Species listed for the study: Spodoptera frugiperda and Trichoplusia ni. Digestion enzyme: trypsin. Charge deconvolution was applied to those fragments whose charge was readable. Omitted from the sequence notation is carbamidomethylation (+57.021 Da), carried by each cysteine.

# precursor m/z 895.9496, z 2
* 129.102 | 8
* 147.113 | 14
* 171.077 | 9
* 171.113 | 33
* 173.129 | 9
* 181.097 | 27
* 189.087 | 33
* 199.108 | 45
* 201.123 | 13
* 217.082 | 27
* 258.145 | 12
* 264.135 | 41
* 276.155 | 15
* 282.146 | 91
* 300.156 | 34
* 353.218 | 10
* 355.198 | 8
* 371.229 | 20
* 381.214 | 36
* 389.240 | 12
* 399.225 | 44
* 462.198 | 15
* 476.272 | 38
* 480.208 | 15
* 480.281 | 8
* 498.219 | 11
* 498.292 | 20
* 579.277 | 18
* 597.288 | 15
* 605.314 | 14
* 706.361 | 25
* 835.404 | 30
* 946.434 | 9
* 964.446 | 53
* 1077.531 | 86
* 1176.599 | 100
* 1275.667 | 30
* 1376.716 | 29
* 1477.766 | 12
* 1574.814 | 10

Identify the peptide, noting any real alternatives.
* SEPTTVVLEETESLEK	very high

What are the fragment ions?
147.113 (y1+ +K), 276.155 (y2+ +E), 389.240 (y3+ +L), 476.272 (y4+ +S), 605.314 (y5+ +E), 706.361 (y6+ +T), 835.404 (y7+ +E), 964.446 (y8+ +E), 1077.531 (y9+ +L), 1176.599 (y10+ +V), 1275.667 (y11+ +V), 1376.716 (y12+ +T), 1477.766 (y13+ +T), 1574.814 (y14+ +P), 217.082 (b2+ +SE), 129.102 (y1-H2O+), 258.145 (y2-H2O+), 371.229 (y3-H2O+), 946.434 (y8-H2O+), 498.219 (b5-H2O+), 597.288 (b6-H2O+), 189.087 (a2+), 171.113 (int PT-CO), 173.129 (int TV-CO), 181.097 (int PT-H2O), 199.108 (int PT), 201.123 (int TV), 282.146 (int PTT-H2O), 300.156 (int PTT), 399.225 (int PTTV), 498.292 (int PTTVV)

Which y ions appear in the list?
y1, y2, y3, y4, y5, y6, y7, y8, y9, y10, y11, y12, y13 and y14.

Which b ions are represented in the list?
b2.

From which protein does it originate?
Muscle-specific protein 300 kDa isoform X1 (LOC118265080, A0A9R0F4L3, Spodoptera frugiperda), residues 12782 to 12797.

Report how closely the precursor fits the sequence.
Theory gives m/z 895.9489; the error is then +0.7 ppm.